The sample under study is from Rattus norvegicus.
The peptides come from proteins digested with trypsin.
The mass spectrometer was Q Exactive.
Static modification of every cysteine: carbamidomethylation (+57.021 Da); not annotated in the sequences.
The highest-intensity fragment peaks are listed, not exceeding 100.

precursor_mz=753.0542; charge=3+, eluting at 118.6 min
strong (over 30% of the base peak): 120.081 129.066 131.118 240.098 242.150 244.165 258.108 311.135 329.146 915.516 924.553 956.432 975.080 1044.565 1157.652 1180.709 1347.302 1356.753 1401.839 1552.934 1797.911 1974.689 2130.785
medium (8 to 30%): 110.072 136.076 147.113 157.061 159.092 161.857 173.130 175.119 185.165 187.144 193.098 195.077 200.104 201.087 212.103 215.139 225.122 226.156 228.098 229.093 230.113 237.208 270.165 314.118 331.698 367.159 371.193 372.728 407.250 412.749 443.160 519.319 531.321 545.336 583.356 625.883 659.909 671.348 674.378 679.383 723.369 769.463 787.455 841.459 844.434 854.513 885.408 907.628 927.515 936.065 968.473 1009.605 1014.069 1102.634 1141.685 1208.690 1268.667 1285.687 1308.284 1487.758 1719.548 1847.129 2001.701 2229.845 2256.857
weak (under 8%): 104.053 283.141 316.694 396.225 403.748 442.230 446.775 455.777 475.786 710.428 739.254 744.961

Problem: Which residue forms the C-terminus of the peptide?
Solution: Lysine, i.e. K.

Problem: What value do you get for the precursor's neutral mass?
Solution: 2256.141 Da, found by subtracting 1.00728 from the m/z and multiplying the difference by 3.

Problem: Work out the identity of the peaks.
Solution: 147.113 is y1 +K, 545.336 is y4 +LER, 674.378 is y5 +E, 787.455 is y6 +L, 915.516 is y7 +Q, 1044.565 is y8 +E, 1157.652 is y9 +L, 1285.687 is y10 +Q, 1356.753 is y11 +A, 844.434 is y14^2 +EAM, 258.108 is b2 +EQ, 329.146 is b3 +A, 442.230 is b4 +L, 769.463 is y6-H2O, 1268.667 is y10-NH3, 1797.911 is y15-H2O, 240.098 is b2-H2O, 311.135 is b3-H2O, 230.113 is a2, 371.193 is int. LQE, 104.053 is M immonium

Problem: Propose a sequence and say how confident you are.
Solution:
- EQALQEAMAQLEQLELERK	very strong, 99%

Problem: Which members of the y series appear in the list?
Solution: y1, y4, y5, y6, y7, y8, y9, y10, y11 and y14.

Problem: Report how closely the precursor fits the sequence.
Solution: The calculated m/z is 753.0546, so the error is -0.5 ppm.

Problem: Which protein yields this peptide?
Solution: Switching B-cell complex subunit SWAP70 (Swap70, D3ZRE7), residues 529 to 547.